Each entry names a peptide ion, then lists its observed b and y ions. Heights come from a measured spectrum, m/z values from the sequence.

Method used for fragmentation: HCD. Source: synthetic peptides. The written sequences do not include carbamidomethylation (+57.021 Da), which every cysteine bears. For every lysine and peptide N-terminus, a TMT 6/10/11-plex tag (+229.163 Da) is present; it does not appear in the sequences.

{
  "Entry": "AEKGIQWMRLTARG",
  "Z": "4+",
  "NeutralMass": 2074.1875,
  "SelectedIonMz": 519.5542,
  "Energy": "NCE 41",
  "peaks": [[232.140, 3, "y2"], [301.207, 8, "b1"], [303.178, 8, "y3"], [337.209, 2, "y6^2"], [394.258, 9, "b3^2"], [402.729, 2, "y7^2"], [404.225, 20, "y4"], [422.768, 45, "b4^2"], [430.250, 7, "b2"], [479.310, 49, "b5^2"], [495.769, 3, "y8^2"], [517.309, 30, "y5"], [520.302, 100, "b9^3"], [543.340, 68, "b6^2"], [549.322, 7, "y12^3"], [557.997, 1, "b10^3"], [559.798, 4, "y9^2"], [591.680, 8, "b11^3"], [592.336, 10, "y13^3"], [615.359, 14, "b12^3"], [616.340, 17, "y10^2"], [636.379, 14, "b7^2"], [644.851, 4, "y11^2"], [701.899, 6, "b8^2"]]
}

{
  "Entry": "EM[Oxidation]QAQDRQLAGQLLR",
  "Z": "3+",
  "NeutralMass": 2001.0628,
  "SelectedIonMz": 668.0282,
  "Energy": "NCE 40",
  "peaks": [[175.119, 100, "y1"], [288.203, 11, "y2"], [359.213, 28, "b1"], [401.287, 8, "y3"], [506.248, 7, "b2"], [527.828, 71, "y9^2"], [552.769, 3, "b7^2"], [586.367, 36, "y5"], [616.798, 3, "b8^2"], [634.307, 9, "b3"], [649.370, 4, "y11^2"], [657.404, 59, "y6"], [673.340, 3, "b9^2"], [684.889, 15, "y12^2"], [708.859, 4, "b10^2"], [737.370, 6, "b11^2"], [748.918, 18, "y13^2"], [801.399, 14, "b12^2"], [833.402, 3, "b5"], [857.941, 1, "b13^2"], [898.547, 39, "y8"], [948.429, 3, "b6"], [1054.648, 2, "y9"]]
}

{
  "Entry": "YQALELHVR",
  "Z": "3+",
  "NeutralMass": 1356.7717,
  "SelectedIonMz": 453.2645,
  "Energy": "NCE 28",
  "peaks": [[175.119, 11, "y1"], [206.127, 20, "y3^2"], [262.669, 23, "y4^2"], [274.187, 17, "y2"], [327.190, 6, "y5^2"], [383.732, 8, "y6^2"], [393.234, 8, "b1"], [411.246, 56, "y3"], [419.251, 2, "y7^2"], [521.292, 45, "b2"], [524.330, 53, "y4"], [542.803, 4, "b7^2"], [592.329, 100, "b3"], [653.373, 69, "y5"], [705.413, 23, "b4"], [766.457, 12, "y6"], [834.456, 26, "b5"], [837.494, 3, "y7"], [947.540, 5, "b6"]]
}

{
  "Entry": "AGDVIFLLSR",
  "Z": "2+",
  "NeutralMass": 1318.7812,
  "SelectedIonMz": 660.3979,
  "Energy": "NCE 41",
  "peaks": [[175.119, 55, "y1"], [262.151, 13, "y2"], [301.207, 16, "b1"], [375.235, 10, "y3"], [473.256, 84, "b3"], [488.319, 9, "y4"], [572.324, 76, "b4"], [635.388, 10, "y5"], [685.408, 100, "b5"], [748.472, 10, "y6"], [832.477, 73, "b6"], [847.540, 54, "y7"], [945.561, 25, "b7"], [962.567, 4, "y8"], [1019.588, 15, "y9"], [1058.645, 4, "b8"]]
}